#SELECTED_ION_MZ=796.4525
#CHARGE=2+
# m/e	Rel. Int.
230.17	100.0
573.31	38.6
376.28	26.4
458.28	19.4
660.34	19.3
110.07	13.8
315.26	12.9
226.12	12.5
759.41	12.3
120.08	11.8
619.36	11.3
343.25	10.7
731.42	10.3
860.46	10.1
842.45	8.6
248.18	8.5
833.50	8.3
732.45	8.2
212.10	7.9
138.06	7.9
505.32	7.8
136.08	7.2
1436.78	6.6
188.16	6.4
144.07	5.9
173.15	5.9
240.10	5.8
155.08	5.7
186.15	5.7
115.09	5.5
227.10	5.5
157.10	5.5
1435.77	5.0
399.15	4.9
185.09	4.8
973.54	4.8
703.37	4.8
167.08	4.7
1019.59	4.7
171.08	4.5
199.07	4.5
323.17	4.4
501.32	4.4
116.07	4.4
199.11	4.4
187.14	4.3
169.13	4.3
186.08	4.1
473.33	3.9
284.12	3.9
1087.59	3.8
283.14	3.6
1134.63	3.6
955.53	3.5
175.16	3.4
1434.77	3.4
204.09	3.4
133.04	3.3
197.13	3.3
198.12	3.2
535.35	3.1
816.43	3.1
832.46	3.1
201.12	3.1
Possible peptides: {"(+229.16)-IN(+0.98)DSVTLNEK(+229.16)": 0.99}
Chemical formula: C63[13C]8H120N14[15N]2O24 | Monoisotopic mass: 1590.8870 Da | Precursor mass error: +2.1 ppm | Cleavages seen: 9 of 9 | Source protein: Anthrax toxin receptor 1 (Antxr1, Q9CZ52) | Order taken from the database: none
Fragment assignments:
230.17  whole tag
315.26  a(1)+
343.25  b(1)+
376.28  y(1)+
458.28  b(2)+
505.32  y(2)+
573.31  b(3)+
619.36  y(3)+
660.34  b(4)+
731.42  a(5)+
732.45  y(4)+
759.41  b(5)+
832.46  a(6)+
833.50  y(5)+
842.45  b(6)-H2O+
860.46  b(6)+
955.53  b(7)-H2O+
973.54  b(7)+
1019.59  y(7)+
1087.59  b(8)+
1134.63  y(8)+

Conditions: Source organism: Mus musculus. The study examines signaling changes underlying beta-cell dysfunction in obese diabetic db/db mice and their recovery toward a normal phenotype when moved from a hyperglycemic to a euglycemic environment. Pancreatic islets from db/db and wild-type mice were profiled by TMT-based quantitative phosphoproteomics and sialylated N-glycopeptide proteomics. Sample conditions: strain: C57BL/6J; material: pancreatic islets.